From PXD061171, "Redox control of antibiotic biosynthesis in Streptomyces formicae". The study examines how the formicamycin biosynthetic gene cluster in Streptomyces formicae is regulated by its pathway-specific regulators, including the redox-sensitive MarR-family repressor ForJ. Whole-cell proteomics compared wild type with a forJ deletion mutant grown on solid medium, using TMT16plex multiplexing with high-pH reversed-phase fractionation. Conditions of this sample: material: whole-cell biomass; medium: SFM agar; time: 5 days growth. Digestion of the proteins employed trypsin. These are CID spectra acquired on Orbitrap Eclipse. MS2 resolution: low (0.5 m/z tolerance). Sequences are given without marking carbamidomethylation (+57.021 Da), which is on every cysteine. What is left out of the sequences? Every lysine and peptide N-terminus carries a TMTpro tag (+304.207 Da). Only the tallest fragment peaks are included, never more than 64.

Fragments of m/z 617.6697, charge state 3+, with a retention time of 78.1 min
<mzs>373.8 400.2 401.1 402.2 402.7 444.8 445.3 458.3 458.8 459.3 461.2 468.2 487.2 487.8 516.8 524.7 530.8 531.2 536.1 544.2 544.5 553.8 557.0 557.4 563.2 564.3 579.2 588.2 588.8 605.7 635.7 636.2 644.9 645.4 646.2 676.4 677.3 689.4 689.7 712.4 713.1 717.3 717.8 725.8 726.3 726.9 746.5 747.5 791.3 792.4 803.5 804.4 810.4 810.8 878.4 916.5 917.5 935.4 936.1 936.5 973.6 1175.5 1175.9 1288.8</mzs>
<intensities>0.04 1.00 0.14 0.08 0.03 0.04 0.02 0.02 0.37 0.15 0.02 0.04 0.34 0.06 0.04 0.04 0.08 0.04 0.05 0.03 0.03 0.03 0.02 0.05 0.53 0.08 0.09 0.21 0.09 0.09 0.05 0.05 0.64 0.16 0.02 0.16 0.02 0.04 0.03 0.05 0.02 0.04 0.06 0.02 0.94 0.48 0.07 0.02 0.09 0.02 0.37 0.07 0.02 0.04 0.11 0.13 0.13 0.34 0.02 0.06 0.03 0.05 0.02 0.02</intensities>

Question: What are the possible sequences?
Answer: GVDLGGIGSDLYPAGR, near certain

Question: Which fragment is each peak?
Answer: 400.2 -> y4, 401.1 -> y4 iso1, 458.8 -> b7^2+, 468.2 -> y9^2+, 487.2 -> b8^2+, 524.7 -> y10^2+, 530.8 -> b9^2+, 563.2 -> y5, 564.3 -> y5 iso1, 579.2 -> b10-H2O^2+, 588.2 -> b10^2+, 644.9 -> b11^2+, 676.4 -> y6, 677.3 -> y6 iso1, 689.4 -> b4, 717.3 -> b12-H2O^2+, 726.3 -> b12^2+, 746.5 -> b5, 747.5 -> b5 iso1, 791.3 -> y7, 792.4 -> y7 iso1, 803.5 -> b6, 804.4 -> b6 iso1, 810.4 -> b14^2+, 878.4 -> y8, 916.5 -> b7, 935.4 -> y9, 973.6 -> b8, 1175.5 -> b10, 1288.8 -> b11

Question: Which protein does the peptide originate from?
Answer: Phytase-like domain-containing protein (KY5_0552, A0A291Q1F8), residues 80 to 95.

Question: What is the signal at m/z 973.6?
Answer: m/z 973.6 = b8; the first 8 residues (GVDLGGIG), charge 1+.

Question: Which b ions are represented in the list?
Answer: b4, b5, b6, b7, b8, b9, b10, b11, b12 and b14.

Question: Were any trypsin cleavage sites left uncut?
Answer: None.